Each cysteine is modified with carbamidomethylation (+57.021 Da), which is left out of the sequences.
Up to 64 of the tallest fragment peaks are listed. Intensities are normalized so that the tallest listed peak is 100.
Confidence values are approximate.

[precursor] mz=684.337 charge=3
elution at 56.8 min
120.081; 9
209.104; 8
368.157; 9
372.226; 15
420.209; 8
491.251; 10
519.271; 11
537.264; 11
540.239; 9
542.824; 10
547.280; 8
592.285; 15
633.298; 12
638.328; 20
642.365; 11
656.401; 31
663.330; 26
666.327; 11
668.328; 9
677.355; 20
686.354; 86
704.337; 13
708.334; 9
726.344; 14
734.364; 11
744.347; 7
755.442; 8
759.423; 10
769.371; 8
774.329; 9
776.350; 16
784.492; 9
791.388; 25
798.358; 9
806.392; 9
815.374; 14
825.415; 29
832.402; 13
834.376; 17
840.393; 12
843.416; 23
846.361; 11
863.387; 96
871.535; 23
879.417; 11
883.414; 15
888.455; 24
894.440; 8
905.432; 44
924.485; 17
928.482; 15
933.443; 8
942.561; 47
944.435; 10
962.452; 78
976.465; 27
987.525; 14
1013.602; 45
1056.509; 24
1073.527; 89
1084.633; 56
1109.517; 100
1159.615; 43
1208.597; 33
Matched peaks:
120.081 imm(F)
540.239 b5-H2O
547.280 y4
638.328 b12(2+)
686.354 b13-H2O(2+)
726.344 b7-H2O
744.347 b7
776.350 y6
825.415 b8-H2O
843.416 b8
846.361 y7-NH3
863.387 y7
879.417 b16-H2O(2+)
888.455 y16-H2O(2+)
924.485 b9-H2O
944.435 y8-H2O
962.452 y8
1109.517 y9
1208.597 y10
Sequence: EQGKDVSVVFVSNDRDEK (fairly high, 90%)
Chemical formula: C86H139N25O33
Matched intensity: 41%
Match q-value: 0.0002
Measured neutral mass: 2049.989 Da

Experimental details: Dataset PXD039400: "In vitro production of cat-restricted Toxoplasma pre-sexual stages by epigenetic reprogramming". Species listed for the study: Homo sapiens and Toxoplasma gondii RH. Sample details: strain: RH AP2XII-1 mAID / AP2XI-2 mAID; material: infected human foreskin fibroblast cells; genotype: AP2XII-1 and AP2XI-2 conditional double knockdown (auxin-inducible degron); treatment: indole-3-acetic acid (AP2 depletion); time: 48 h; medium: DMEM with 10% fetal bovine serum. The protease used was trypsin. The mass spectrometer was Q Exactive HF.